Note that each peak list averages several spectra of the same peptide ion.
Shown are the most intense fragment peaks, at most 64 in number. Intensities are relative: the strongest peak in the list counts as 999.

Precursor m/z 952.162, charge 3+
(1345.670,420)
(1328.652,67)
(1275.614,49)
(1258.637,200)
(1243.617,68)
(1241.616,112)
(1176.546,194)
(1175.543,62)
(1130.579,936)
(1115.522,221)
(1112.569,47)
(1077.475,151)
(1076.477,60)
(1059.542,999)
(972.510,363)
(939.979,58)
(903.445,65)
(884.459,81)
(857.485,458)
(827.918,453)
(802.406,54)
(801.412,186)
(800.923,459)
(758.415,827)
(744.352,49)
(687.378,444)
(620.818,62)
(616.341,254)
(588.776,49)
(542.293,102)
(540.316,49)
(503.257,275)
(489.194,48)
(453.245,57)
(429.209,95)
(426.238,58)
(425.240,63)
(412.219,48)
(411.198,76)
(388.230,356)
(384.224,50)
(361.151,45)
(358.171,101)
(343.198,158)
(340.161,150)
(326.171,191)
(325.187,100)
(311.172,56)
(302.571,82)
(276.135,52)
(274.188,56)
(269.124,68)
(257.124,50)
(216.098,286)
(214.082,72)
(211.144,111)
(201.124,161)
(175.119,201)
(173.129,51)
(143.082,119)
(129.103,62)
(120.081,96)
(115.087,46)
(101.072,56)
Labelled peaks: {"1059.54": "y10", "1130.58": "y11", "758.42": "y7", "800.92": "y16++", "857.49": "y8", "687.38": "y6", "1345.67": "y13", "972.51": "y9", "388.23": "y3", "216.10": "SQ internal", "503.26": "y4", "616.34": "y5", "175.12": "y1", "1258.64": "y12", "801.41": "y16++ M+1", "201.12": "IS internal", "343.20": "AAIS internal", "143.08": "AA internal", "1241.62": "y12-NH3", "1328.65": "y13-NH3", "620.82": "y12-H2O++", "101.07": "immonium Q", "274.19": "y2", "173.13": "IS-CO internal", "1112.57": "y11-H2O", "115.09": "AA-CO internal"}
Sequences that fit:
  M[Oxidation]SHLAELVASAKAAISQASDVAALDNVR - 98%
Calculated mass: 2853.4655 Da; Intensity explained: 68%; Protein match: Phenylalanine--tRNA ligase alpha subunit (pheS, P08312); Species: Escherichia coli

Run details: The biological source of the sample is Escherichia coli. Ion dissociation was performed by HCD.